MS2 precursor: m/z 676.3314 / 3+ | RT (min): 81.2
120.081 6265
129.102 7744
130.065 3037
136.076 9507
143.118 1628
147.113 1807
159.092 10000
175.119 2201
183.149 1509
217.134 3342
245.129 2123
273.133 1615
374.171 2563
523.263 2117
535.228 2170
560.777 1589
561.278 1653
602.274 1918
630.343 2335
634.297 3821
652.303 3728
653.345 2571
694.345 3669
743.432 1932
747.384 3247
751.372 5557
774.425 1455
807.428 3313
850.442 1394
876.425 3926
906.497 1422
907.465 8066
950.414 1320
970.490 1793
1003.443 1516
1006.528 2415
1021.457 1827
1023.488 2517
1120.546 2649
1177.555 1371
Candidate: SFMHVFNSAVGVVEQGYR [confident, 99%]
Mods: none
Formula: C91H135N25O26S
Explained intensity: 44%
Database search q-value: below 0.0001
From protein: Vitamin B12-dependent ribonucleotide reductase (Ferpe_0850, H9UBS3)
Observed mass: 2025.972 Da
Order not shown by the fragments: F2-V5, F6-S8, Q15-Y17
Matched peaks:
120.081 6265 "imm(F)"
129.102 7744 "?"
130.065 3037 "?"
136.076 9507 "imm(Y)"
143.118 1628 "?"
147.113 1807 "?"
159.092 10000 "?"
175.119 2201 "y1"
183.149 1509 "?"
217.134 3342 "?"
245.129 2123 "?"
273.133 1615 "?"
374.171 2563 "?"
523.263 2117 "y4"
535.228 2170 "?"
560.777 1589 "?"
561.278 1653 "?"
602.274 1918 "b5"
630.343 2335 "?"
634.297 3821 "y5-H2O"
652.303 3728 "y5"
653.345 2571 "?"
694.345 3669 "?"
743.432 1932 "?"
747.384 3247 "?"
751.372 5557 "y6"
774.425 1455 "?"
807.428 3313 "?"
850.442 1394 "y7"
876.425 3926 "?"
906.497 1422 "?"
907.465 8066 "y8"
950.414 1320 "b8"
970.490 1793 "y17(2+)"
1003.443 1516 "b9-H2O"
1006.528 2415 "y9"
1021.457 1827 "b9"
1023.488 2517 "?"
1120.546 2649 "?"
1177.555 1371 "b11"

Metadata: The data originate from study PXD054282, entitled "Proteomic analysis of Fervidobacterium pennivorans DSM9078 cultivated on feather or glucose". This one is from Fervidobacterium pennivorans DSM 9078. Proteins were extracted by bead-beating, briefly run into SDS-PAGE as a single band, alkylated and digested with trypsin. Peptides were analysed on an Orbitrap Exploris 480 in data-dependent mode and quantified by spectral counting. Conditions of this sample: strain: DSM 9078; genome: CP003260. Proteins were digested with trypsin. Run on Orbitrap Exploris 480.